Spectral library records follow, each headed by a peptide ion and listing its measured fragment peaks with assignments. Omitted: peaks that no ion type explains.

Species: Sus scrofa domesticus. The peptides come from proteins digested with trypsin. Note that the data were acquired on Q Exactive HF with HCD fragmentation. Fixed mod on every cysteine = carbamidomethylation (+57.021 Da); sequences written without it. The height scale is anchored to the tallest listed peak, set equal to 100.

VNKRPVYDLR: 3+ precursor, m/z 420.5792
ion at 88.040, 3 imm D
ion at 112.087, 4 imm R-NH3
ion at 136.076, 8 imm Y
ion at 157.109, 2 y1-H2O
ion at 158.092, 5 y1-NH3
ion at 169.134, 3 internal PV-CO
ion at 175.119, 18 y1
ion at 186.124, 2 a2
ion at 197.092, 2 b2-NH3
ion at 197.129, 2 internal PV
ion at 214.119, 2 b2
ion at 243.146, 2 internal NK
ion at 271.175, 5 y2-NH3
ion at 285.203, 2 internal KR
ion at 288.203, 100 y2
ion at 289.676, 1 b5-NH3++
ion at 381.712, 1 y6++
ion at 387.554, 2 y9+++
ion at 387.890, 3 y9+++ M+1
ion at 399.245, 4 internal NKR
ion at 403.231, 3 y3
ion at 459.759, 4 y7++
ion at 475.219, 3 internal PVYD
ion at 515.298, 1 y8-NH3++
ion at 523.809, 12 y8++
ion at 566.292, 4 y4
ion at 572.317, 7 y9-NH3++
ion at 580.830, 24 y9++
ion at 595.366, 2 b5
ion at 665.359, 1 y5
ion at 762.414, 11 y6
ion at 901.484, 1 y7-NH3
Posterior probability: 99%

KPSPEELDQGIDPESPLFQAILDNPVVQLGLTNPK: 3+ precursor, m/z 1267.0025
ion at 276.135, 8 internal FQ
ion at 296.125, 8 internal SPE-H2O
ion at 298.176, 5 internal SPL
ion at 313.189, 7 b3
ion at 314.136, 15 internal SPE
ion at 341.182, 6 y3-NH3
ion at 347.172, 7 internal FQA
ion at 358.209, 28 y3
ion at 424.258, 5 internal PVVQ
ion at 429.163, 4 internal DPES
ion at 459.258, 14 y4
ion at 486.271, 16 internal PLFQ
ion at 524.273, 8 internal PESPL
ion at 539.287, 5 b5
ion at 572.339, 7 y5
ion at 583.353, 5 y11++
ion at 584.255, 6 internal PEELD
ion at 629.362, 48 y6
ion at 668.329, 6 b6
ion at 670.396, 11 internal PLFQAI
ion at 742.447, 29 y7
ion at 781.406, 12 b7
ion at 802.877, 6 b15-H2O++
ion at 811.884, 7 b15++
ion at 853.480, 13 y8-NH3
ion at 860.407, 4 b16++
ion at 870.509, 38 y8
ion at 896.432, 24 b8
ion at 969.578, 28 y9
ion at 990.492, 6 b18++
ion at 1024.495, 14 b9
ion at 1054.515, 10 b19++
ion at 1068.645, 10 y10
ion at 1081.525, 16 b10
ion at 1090.027, 20 b20++
ion at 1137.588, 5 b21-H2O++
ion at 1165.697, 90 y11
ion at 1194.600, 45 b11
ion at 1245.672, 5 y23++
ion at 1279.740, 41 y12
ion at 1291.614, 11 b12-H2O
ion at 1309.626, 100 b12
ion at 1377.724, 8 y13-NH3
ion at 1379.720, 5 y26-NH3++
ion at 1394.767, 61 y13
ion at 1489.827, 6 y14-H2O
ion at 1490.807, 7 y14-NH3
ion at 1507.851, 68 y14
ion at 1535.710, 22 b14
ion at 1604.734, 15 b15-H2O
ion at 1605.714, 11 b15-NH3
ion at 1620.943, 27 y15
ion at 1622.742, 33 b15
ion at 1691.981, 16 y16
ion at 1802.994, 5 y17-NH3
ion at 1820.020, 5 y17
ion at 1832.869, 7 b17
ion at 1833.883, 10 b17 M+1
ion at 1979.952, 8 b18
Posterior probability: 99%

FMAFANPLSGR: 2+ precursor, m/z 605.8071
ion at 86.097, 24 imm L/I
ion at 87.056, 3 imm N
ion at 104.053, 8 imm M
ion at 120.081, 68 imm F
ion at 175.090, 4 internal MA-CO
ion at 175.119, 12 y1
ion at 183.150, 5 internal PL-CO
ion at 186.088, 3 internal AN
ion at 191.118, 16 internal AF-CO
ion at 203.086, 6 internal MA
ion at 211.145, 2 internal PL
ion at 219.113, 13 internal AF
ion at 232.141, 7 y2
ion at 251.121, 100 a2
ion at 258.145, 2 internal LSG
ion at 265.158, 5 y5++
ion at 279.116, 62 b2
ion at 290.151, 5 internal AFA
ion at 298.176, 2 internal PLS
ion at 302.147, 3 y3-NH3
ion at 319.172, 8 y3
ion at 325.188, 3 internal NPL
ion at 333.155, 6 internal FAN
ion at 350.154, 32 b3
ion at 396.224, 2 internal ANPL
ion at 404.195, 2 internal AFAN
ion at 421.190, 3 internal MAFA
ion at 432.256, 3 y4
ion at 511.297, 3 y5-H2O
ion at 512.284, 8 y5-NH3
ion at 529.310, 54 y5
ion at 626.330, 4 y6-NH3
ion at 643.353, 32 y6
ion at 714.389, 48 y7
ion at 861.458, 42 y8
ion at 915.468, 2 y9-NH3
ion at 932.495, 83 y9
ion at 1063.535, 6 y10
Posterior probability: 99%

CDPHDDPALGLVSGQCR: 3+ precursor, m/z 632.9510
ion at 133.043, 4 a1
ion at 141.102, 2 internal PA-CO
ion at 143.118, 7 internal LG-CO
ion at 158.093, 2 y1-NH3
ion at 169.097, 2 internal PA
ion at 171.113, 4 internal LG
ion at 175.119, 8 y1
ion at 185.166, 5 internal LV-CO
ion at 187.108, 4 internal VS
ion at 213.160, 1 internal LV
ion at 235.119, 4 internal PH
ion at 276.066, 3 b2
ion at 284.198, 2 internal LGL
ion at 318.124, 9 y2-NH3
ion at 335.151, 4 y2
ion at 350.148, 4 internal DPH
ion at 353.670, 3 y6++
ion at 368.120, 2 internal HDD
ion at 370.619, 5 b6++
ion at 419.147, 6 b7++
ion at 446.178, 3 y3-NH3
ion at 454.665, 8 b8++
ion at 463.212, 3 y3
ion at 465.173, 21 internal DPHD
ion at 503.206, 2 y4-NH3
ion at 511.208, 4 b9++
ion at 520.230, 35 y4
ion at 539.717, 8 b10++
ion at 562.231, 2 internal PHDDP
ion at 589.258, 3 y5-H2O
ion at 590.242, 5 y5-NH3
ion at 607.263, 100 y5
ion at 625.209, 4 b5
ion at 688.326, 3 y6-H2O
ion at 689.312, 3 b13++
ion at 706.331, 57 y6
ion at 722.225, 6 b6-H2O
ion at 740.230, 19 b6
ion at 819.417, 8 y7
ion at 837.291, 2 b7
ion at 858.427, 1 y8-H2O
ion at 876.437, 27 y8
ion at 880.331, 2 a8
ion at 890.318, 3 b8-H2O
ion at 908.320, 24 b8
ion at 993.415, 2 a9
ion at 1021.402, 5 b9
ion at 1078.427, 35 b10
ion at 1191.519, 6 b11
Posterior probability: 99%